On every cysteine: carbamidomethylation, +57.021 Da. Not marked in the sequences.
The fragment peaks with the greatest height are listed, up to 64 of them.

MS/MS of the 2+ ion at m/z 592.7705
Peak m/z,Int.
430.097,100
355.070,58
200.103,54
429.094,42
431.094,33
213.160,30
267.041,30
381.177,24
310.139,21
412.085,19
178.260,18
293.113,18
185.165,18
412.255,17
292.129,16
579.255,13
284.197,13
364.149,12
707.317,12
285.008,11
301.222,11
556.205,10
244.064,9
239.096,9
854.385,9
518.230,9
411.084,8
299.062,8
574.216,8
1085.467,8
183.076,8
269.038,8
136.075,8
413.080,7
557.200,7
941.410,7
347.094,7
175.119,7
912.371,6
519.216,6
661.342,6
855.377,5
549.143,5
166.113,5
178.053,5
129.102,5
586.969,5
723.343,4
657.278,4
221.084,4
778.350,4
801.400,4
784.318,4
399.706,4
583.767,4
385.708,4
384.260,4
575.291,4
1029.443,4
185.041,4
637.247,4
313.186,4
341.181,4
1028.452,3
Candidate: VGSSFQGDMTR [strong, 90%]
Calculated monoisotopic mass: 1183.5292 Da; Precursor mass error: -2.3 ppm; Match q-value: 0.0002; Residues the ladder does not order: G7-D8, M9-T10
Peak identities: 175.119 (y1) | 579.255 (y5) | 707.317 (y6) | 854.385 (y7) | 941.410 (y8) | 1028.452 (y9) | 1085.467 (y10) | 778.350 (b8) | 129.102 (a2) | 583.767 (precursor-H2O++)

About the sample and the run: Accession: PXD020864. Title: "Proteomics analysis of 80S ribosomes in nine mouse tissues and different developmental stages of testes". Organism: Mus musculus. Experimental condition: material: testis; time: 4 weeks postnatal; extract: 80S ribosome (monosome) proteins. The enzyme used for digestion was trypsin. Acquisition details: instrument Orbitrap Fusion Lumos, fragmentation HCD.